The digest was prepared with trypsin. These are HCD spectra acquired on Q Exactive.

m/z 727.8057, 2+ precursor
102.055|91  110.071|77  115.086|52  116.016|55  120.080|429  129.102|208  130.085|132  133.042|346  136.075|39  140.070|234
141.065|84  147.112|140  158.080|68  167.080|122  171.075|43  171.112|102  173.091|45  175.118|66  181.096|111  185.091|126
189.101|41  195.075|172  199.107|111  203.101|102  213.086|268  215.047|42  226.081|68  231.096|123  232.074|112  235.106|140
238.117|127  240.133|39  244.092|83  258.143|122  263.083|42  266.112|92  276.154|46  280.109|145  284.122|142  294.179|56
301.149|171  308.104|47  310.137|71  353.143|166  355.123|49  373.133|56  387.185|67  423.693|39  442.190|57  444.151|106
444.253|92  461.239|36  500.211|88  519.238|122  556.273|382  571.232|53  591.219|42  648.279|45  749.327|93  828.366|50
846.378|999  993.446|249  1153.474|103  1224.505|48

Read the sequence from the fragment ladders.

Precursor neutral mass is 1453.597 Da (m/z 727.8057, charge state 2+).

Take water plus a proton (19.018) as the start and read the y series from the C-terminus:
y1 147.112: +128.094 = K
y2 276.154: +129.042 = E
y4 519.238: +243.084 = a gap, perhaps D + Q, or E + N, or G + W
y5 648.279: +129.041 = E
y6 749.327: +101.048 = T
y7 846.378: +97.051 = P
y8 993.446: +147.068 = F
y9 1153.474: +160.028 = C(+57.02)
y10 1224.505: +71.031 = A
Remainder from the last y ion to MH+: 230.10 = a gap, perhaps E + T, or M + V

From these steps alone: (230.10 Da)AC(cam)FPTE(243.084 Da)EK.

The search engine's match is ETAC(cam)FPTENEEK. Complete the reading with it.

230.10 Da is ET, whose residues add up to 230.090.
243.084 Da is NE, whose residues add up to 243.086.
Total: 1453.603 Da calculated, 1453.597 Da from the precursor.

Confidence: near certain
Fragment matches:
| m/z | ion |
|---|---|
| 846.378 | y7 |
| 120.080 | imm F |
| 133.042 | imm C(cam) |
| 213.086 | b2-H2O |
| 993.446 | y8 |
| 129.102 | y1-H2O |
| 280.109 | internal-C(cam)F-CO |
| 284.122 | b3-H2O |
| 147.112 | y1 |
| 130.085 | y1-NH3 |
| 231.096 | b2 |
| 519.238 | y4 |
| 258.143 | y2-H2O |
| 232.074 | internal-AC(cam) |
| 181.096 | internal-PT-H2O |
| 199.107 | internal-PT |
| 444.151 | b4-H2O |
| 1153.474 | y9 |
| 203.101 | a2 |
| 171.112 | internal-PT-CO |
| 749.327 | y6 |
| 102.055 | a1 |
| 244.092 | internal-EN |
| 226.081 | internal-EN-H2O |
| 387.185 | y3-H2O |
| 442.190 | internal-PTEN |
| 373.133 | internal-ENE |
| 571.232 | internal-PTENE |
| 828.366 | y7-H2O |
| 355.123 | internal-ENE-H2O |
| 1224.505 | y10 |
| 308.104 | internal-C(cam)F |
| 276.154 | y2 |
| 173.091 | internal-TA |
| 648.279 | y5 |
| 591.219 | b5-H2O |
| 423.693 | y7²⁺ |